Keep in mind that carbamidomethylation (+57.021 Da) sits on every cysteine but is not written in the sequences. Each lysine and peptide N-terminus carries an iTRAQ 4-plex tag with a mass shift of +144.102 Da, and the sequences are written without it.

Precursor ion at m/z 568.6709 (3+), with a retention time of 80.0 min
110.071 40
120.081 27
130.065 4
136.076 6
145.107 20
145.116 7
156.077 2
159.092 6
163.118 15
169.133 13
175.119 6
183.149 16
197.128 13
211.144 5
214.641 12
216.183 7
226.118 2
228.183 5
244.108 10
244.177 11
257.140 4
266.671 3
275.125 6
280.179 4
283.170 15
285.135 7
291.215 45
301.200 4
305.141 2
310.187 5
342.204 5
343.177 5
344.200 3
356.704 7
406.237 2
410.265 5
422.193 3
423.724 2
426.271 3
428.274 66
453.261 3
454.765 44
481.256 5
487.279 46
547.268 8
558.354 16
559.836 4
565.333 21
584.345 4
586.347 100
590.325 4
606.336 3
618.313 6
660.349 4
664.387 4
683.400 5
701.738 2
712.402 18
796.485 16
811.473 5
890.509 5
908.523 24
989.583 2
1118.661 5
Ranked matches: {"VWGVPIPVFHHK": "secure, 98%"}
Chemical formula: C79[13C]6H126N20[15N]2O15; Precursor mass error: -0.4 ppm; Cleavages seen: 10 of 11; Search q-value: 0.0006; From protein: Isoleucine--tRNA ligase, mitochondrial (IARS2, Q9NSE4); Location: 527-538; Measured neutral mass: 1702.991 Da; Stretches of unproven order: W2-G3
Fragment ions:
ion	m/z
y1	291.22
y2	428.27
y2^2+	214.64
y3	565.33
y3^2+	283.17
y4	712.40
y4^2+	356.70
y5	811.47
y5^2+	406.24
y6	908.52
y6^2+	454.77
y8	1118.66
y8^2+	559.84
b1	244.18
b3	487.28
b4	586.35
b5	683.40
b6	796.49
y2-18	410.27
a1	216.18
a4	558.35
internal-VP-28	169.13
internal-PI-28	183.15
internal-VP	197.13
internal-PI	211.14
internal-WG	244.11
internal-FH-28	257.14
internal-HH	275.13
internal-FH	285.14
internal-WGV	343.18
internal-FHH	422.19
internal-PVFH	481.26
internal-PVFHH	618.31
imm(H)	110.07
imm(F)	120.08
imm(W)	159.09

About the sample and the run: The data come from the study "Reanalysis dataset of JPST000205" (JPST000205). Species of origin: Homo sapiens. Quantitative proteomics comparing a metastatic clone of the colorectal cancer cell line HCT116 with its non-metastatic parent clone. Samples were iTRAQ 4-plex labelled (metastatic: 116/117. Conditions of this sample: strain: HCT116; material: cells; health: colorectal cancer; itraq mix: metastatic clone (116, 117) vs non-metastatic parent clone (114, 115). Protease used: trypsin. Spectra were acquired on LTQ Orbitrap Velos.